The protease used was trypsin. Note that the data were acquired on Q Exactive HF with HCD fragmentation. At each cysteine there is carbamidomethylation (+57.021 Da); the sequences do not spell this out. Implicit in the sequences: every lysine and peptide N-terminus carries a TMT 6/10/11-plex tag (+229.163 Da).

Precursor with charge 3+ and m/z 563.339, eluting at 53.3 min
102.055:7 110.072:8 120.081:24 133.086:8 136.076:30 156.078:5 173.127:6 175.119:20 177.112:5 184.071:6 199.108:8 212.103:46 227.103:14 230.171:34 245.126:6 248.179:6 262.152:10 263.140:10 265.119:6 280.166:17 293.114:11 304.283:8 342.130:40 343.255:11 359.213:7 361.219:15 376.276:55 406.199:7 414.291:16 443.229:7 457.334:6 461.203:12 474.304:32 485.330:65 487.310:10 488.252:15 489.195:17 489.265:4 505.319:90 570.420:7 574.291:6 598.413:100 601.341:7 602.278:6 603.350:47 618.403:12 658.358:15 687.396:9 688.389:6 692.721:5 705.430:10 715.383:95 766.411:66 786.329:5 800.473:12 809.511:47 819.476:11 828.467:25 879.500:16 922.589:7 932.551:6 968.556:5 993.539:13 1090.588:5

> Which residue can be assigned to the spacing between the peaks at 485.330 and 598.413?
That is a gap of 113.083, so it matches leucine or isoleucine (L/I) (residue mass 113.084).

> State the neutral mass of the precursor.
M = (m/z − 1.00728) × 3 = 1686.995 Da.

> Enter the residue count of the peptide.
The peptide has 13 residues.

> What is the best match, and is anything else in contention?
LAALPNIYELVSR
Match confidence: almost certain, 99%
Next best: none found

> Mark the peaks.
E immonium: 102.055
Y immonium: 136.076
y1: 175.119
internal PN: 212.103
tag ion: 230.171
y2-NH3: 245.126
y2: 262.152
internal YE-CO: 265.119
internal YE: 293.114
b1: 343.255
y3: 361.219
internal IYE: 406.199
b2: 414.291
a3: 457.334
y4: 474.304
b3: 485.330
internal PNIY: 488.252
a4: 570.420
b4: 598.413
y5: 603.350
y6: 766.411
b6: 809.511
y7: 879.500
b7: 922.589
y8: 993.539
y9: 1090.588
Apparently also in the isolation window: EELGGLPEDFLNSLEK/4 at m/z 562.81, with y1 376.276, y2 505.319, b3 601.341, y3 618.403, b4 658.358, b5 715.383, y5 819.476, b6 828.467